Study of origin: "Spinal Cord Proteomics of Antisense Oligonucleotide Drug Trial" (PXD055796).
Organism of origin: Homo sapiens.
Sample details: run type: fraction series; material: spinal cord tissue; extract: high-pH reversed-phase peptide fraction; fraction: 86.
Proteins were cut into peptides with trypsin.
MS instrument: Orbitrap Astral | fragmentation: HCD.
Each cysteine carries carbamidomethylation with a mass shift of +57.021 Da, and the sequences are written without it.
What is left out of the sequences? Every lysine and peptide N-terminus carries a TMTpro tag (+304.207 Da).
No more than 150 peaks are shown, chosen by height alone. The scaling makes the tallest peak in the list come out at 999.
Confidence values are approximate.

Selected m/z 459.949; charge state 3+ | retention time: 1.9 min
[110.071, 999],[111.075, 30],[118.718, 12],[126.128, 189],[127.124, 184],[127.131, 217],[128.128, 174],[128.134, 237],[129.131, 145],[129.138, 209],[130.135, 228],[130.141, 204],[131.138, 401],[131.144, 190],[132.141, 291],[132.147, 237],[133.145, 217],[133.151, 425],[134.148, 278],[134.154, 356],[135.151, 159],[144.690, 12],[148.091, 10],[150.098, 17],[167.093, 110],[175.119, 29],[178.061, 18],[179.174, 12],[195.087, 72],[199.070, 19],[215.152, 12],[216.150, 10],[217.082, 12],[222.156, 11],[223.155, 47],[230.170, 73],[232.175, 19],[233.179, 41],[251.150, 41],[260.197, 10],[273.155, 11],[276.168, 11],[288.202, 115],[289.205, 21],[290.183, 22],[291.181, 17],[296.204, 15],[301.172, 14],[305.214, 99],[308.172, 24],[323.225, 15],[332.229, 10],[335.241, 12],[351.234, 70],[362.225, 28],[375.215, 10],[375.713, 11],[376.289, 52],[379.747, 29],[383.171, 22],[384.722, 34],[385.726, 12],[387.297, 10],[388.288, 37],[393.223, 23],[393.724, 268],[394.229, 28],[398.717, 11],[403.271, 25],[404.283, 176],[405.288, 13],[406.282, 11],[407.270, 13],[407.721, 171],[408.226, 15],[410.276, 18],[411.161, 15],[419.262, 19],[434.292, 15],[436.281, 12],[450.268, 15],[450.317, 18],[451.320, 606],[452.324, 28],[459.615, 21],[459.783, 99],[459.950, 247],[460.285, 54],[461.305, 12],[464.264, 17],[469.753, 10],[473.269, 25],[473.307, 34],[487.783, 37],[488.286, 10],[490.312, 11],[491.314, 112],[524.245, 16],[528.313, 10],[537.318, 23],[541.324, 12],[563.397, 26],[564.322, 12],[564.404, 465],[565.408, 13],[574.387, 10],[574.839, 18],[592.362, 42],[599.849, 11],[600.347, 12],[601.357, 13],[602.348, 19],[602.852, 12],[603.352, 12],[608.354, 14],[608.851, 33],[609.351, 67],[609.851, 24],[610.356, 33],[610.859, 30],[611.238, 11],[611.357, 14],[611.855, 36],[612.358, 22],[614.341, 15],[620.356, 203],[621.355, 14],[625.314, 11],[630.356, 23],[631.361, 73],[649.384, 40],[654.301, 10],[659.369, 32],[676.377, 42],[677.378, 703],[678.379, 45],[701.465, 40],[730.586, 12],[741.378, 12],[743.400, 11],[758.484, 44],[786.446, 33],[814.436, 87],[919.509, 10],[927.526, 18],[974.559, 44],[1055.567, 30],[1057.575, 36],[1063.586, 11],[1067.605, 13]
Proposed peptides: {"VSEGHLK": 0.98}
Modifications: only the fixed ones
Molecular formula: C49[13C]14H106N12[15N]4O17
Calculated mass: 1376.8273 Da
Cleavages seen: 6 of 6
Protein match: Glial fibrillary acidic protein (GFAP, P14136)
Location: 399-405
Neutral mass: 1376.825 Da
Peptide ends: one end was not made by the enzyme
Order not fixed by the main ion series: none
Matched peaks: 110.07 imm. H; 677.38 b(4)+; 451.32 y(1)+; 564.40 y(2)+; 133.15 reporter ion; 131.14 reporter ion; 134.15 reporter ion; 132.14 reporter ion; 134.15 reporter ion; 459.95 precursor+++; 132.15 reporter ion; 128.13 reporter ion; 130.14 reporter ion; 133.15 reporter ion; 127.13 reporter ion; 129.14 reporter ion; 130.14 reporter ion; 620.36 b(3)+; 131.14 reporter ion; 126.13 reporter ion; 127.12 reporter ion; 404.28 b(1)+; 128.13 reporter ion; 407.72 b(5)++; 135.15 reporter ion; 129.13 reporter ion; 491.31 b(2)+; 167.09 int. GH-CO; 305.21 cleaved tag; 814.44 b(5)+; 195.09 int. GH; 351.23 y(3)++; 460.29 precursor+++ M+1; 376.29 a(1)+; 223.16 int. HL-CO; 678.38 b(4)+ M+1; 758.48 y(4)+; 974.56 y(6)+; 592.36 a(3)+; 251.15 int. HL; 701.47 y(3)+; 649.38 a(4)+; 487.78 y(6)++; 473.31 b(2)-H2O+; 786.45 a(5)+; 659.37 b(4)-H2O+; 111.08 imm. H M+1; 379.75 y(4)++; 452.32 y(1)+ M+1; 308.17 int. GHL; 602.35 b(3)-H2O+; 199.07 int. SE-H2O; 927.53 b(6)+; 464.26 b(6)++; 434.29 y(1)-NH3+; 408.23 b(5)++ M+1; 411.16 int. SEGH; 621.36 b(3)+ M+1; 565.41 y(2)+ M+1; 405.29 b(1)+ M+1; 603.35 b(3)-H2O+ M+1; 217.08 int. SE; 398.72 b(5)-H2O++; 488.29 y(6)++ M+1